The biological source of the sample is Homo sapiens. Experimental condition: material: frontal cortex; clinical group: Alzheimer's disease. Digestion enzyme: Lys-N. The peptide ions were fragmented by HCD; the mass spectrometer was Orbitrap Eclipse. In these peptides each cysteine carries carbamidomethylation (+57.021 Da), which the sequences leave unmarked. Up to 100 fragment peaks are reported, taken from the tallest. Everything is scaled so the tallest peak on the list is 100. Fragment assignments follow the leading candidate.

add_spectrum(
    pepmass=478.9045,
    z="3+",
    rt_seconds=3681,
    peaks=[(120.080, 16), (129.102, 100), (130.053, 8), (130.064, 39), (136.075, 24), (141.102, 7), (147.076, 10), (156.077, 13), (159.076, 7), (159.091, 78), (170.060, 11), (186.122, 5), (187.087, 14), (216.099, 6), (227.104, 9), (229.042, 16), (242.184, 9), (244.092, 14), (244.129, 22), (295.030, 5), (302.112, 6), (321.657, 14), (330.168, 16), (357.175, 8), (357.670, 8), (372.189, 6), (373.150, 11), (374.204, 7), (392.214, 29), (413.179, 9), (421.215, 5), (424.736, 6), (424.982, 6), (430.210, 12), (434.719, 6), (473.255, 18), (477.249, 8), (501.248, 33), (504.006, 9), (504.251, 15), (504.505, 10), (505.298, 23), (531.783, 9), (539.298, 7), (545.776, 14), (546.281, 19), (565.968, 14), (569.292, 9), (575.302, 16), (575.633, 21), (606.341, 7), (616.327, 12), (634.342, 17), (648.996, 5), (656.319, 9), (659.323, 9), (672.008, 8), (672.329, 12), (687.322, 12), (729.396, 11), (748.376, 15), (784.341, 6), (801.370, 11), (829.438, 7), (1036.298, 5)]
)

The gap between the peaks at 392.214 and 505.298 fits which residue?
Taking the difference yields 113.084, in agreement with leucine or isoleucine (L/I), residue mass 113.084.

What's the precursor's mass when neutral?
Neutral mass: 1433.692 Da; formula: (m/z − 1.00728) × 3.

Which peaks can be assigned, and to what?
y4 (392.214), y5 +L (505.298), y6 +E (634.342), y7 +N (748.376), b3 +KWD (430.210), b4 +A (501.248), b5 +W (687.322), b6 +N (801.370), y4-H2O (374.204), y6-H2O (616.327), b3-NH3 (413.179), b6-NH3 (784.341), int(NEL) (357.175), int(WDA) (373.150), imm. W (159.091)

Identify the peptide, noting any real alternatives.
{"KWDAWNELKGTS": 0.98}

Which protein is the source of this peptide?
Acyl-CoA-binding protein (DBI, P07108), residues 55 to 66.

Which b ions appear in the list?
b3, b4, b5 and b6.

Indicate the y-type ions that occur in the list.
y4, y5, y6 and y7.